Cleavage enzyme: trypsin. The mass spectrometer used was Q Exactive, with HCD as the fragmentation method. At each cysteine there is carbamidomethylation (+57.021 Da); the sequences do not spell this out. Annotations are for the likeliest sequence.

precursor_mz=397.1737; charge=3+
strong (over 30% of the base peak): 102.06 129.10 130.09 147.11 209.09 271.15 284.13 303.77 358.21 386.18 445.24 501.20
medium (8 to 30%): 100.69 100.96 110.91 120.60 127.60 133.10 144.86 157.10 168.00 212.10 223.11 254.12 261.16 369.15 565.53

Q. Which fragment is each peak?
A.
102.06  E immonium
129.10  y1-H2O
130.09  y1-NH3
147.11  y1
212.10  int(PN)
261.16  y2
271.15  b2
358.21  y3
369.15  b3-NH3
386.18  b3
445.24  y4
501.20  b4

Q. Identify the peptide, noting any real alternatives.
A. RNDDEDSPNK (prob. 0.99)

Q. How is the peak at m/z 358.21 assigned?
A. That's y3 at m/z 358.21, in other words the last 3 residues (PNK), charge 1+.